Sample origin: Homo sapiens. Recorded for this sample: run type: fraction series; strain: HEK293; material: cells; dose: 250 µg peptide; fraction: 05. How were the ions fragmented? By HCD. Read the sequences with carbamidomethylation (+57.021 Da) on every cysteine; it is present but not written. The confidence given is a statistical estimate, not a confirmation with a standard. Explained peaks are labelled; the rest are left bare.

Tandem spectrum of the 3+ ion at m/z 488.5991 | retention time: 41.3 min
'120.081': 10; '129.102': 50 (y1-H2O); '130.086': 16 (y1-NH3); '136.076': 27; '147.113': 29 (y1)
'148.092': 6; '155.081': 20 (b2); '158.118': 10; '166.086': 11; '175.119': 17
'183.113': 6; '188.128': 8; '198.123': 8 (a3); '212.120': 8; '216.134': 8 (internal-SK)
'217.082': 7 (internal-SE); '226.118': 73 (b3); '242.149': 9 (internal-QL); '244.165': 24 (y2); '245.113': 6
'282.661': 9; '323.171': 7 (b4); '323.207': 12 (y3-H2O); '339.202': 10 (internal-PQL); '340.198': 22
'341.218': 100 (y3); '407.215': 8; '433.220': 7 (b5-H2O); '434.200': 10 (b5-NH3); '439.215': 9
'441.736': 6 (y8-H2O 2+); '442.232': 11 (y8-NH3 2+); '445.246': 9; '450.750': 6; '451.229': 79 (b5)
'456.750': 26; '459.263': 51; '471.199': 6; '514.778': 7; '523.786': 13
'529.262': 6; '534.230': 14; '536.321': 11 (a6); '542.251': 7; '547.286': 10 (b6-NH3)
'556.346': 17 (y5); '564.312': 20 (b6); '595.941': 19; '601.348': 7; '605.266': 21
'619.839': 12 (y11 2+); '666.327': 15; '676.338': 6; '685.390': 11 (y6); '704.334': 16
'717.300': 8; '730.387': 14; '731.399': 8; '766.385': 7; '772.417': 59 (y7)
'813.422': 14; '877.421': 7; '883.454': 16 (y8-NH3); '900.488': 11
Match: PGAPQLQSESKPPK
Reliability: very high
Molecular formula: C64H106N18O21 | Calculated monoisotopic mass: 1462.7780 Da | Mass error: -1.7 ppm | Matched intensity: 59% | Source protein: G patch domain-containing protein 4 (GPATCH4, Q5T3I0) | Position in protein: 190-203 | Protein's organism: Homo sapiens